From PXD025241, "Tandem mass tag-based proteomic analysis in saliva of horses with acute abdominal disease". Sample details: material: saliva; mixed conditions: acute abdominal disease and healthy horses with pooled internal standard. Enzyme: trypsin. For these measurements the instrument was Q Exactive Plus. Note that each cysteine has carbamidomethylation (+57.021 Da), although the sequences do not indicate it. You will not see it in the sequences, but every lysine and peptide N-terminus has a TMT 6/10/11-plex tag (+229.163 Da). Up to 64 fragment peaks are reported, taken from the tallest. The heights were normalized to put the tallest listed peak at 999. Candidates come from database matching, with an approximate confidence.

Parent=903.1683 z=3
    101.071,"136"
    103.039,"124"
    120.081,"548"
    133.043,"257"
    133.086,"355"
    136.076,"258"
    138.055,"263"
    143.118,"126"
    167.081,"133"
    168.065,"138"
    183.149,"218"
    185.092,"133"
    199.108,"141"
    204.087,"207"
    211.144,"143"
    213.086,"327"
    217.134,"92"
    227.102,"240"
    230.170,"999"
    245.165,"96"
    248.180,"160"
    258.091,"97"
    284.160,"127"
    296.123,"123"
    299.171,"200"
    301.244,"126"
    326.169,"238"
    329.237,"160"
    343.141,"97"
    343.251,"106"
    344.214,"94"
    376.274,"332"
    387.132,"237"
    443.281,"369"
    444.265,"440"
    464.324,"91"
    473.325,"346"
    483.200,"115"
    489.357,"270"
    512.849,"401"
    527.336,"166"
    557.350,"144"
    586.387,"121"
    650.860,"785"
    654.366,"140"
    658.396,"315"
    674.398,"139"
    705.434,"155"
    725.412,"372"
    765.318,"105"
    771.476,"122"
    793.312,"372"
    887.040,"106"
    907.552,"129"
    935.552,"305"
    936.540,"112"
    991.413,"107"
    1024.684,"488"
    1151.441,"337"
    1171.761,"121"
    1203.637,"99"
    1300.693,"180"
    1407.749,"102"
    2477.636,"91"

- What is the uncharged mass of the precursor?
  First m/z − 1.00728, then × 3: 2706.483 Da.

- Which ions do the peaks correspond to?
  376.274: y1 +K, 489.357: y2 +L, 705.434: y4 +TD, 1203.637: y8, 1300.693: y9 +P, 650.860: y9^2+, 344.214: b1 +N, 443.281: b2 +V, 654.366: b4 +PN, 725.412: b5 +A, 935.552: b7 +PI, 586.387: y3-18, 907.552: a7, 326.169: int IPD, 483.200: int PPCQ, 101.071: imm. Q, 120.081: imm. F, 133.043: imm. C(cam), 230.170: whole tag

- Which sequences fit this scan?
  NVPNAPIPDLFPPCQITDLK (very high)